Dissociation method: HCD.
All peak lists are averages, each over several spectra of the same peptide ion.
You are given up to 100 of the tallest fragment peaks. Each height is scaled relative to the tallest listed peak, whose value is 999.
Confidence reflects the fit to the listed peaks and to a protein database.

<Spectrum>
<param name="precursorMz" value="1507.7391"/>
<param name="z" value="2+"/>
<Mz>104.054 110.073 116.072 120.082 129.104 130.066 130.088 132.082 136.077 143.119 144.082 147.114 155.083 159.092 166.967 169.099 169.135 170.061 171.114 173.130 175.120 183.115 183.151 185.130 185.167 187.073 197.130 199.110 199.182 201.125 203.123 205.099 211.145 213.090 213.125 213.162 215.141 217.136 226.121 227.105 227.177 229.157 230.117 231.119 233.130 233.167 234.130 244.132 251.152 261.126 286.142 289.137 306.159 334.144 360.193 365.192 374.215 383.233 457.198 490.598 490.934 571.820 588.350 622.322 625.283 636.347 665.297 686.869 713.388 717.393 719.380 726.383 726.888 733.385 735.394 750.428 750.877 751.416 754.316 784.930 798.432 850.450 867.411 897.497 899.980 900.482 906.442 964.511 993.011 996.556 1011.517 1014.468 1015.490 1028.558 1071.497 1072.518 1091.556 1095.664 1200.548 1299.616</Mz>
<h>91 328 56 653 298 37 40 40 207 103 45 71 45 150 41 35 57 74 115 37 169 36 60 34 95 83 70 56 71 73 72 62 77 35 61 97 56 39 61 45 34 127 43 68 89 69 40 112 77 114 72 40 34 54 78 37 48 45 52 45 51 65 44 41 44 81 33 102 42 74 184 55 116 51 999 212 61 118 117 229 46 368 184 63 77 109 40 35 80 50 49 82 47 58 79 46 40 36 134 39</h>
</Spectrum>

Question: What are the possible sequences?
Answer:
#1 LHNMEELFGEVM(+15.99)VPTEEVVEIRGGQR (confident)

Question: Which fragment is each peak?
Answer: imm M 104.054; imm H 110.073; imm F 120.082; y1 175.120; b2 251.152; GEV internal 286.142; FGE internal 334.144; b3 365.192; PTEE internal 457.198; b5 625.283; y13-H2O^2 726.383; y13-NH3^2 726.888; y13^2 735.394; b6 754.316; y14^2 784.930; y7-NH3 798.432; b7 867.411; y8-NH3 897.497; y9-NH3 996.556; b8 1014.468; b9 1071.497; b9 M+1 1072.518; b10 1200.548; b11 1299.616

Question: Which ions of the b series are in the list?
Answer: b2, b3, b5, b6, b7, b8, b9, b10 and b11.

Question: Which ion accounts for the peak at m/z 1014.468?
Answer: m/z 1014.468 = b8; the first 8 residues (LHNMEELF), charge 1+.

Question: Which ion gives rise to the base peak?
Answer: The ion y13^2 accounts for m/z 735.394: the last 13 residues (PTEEVVEIRGGQR), charge 2+.

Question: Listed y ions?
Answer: y1, y13 and y14.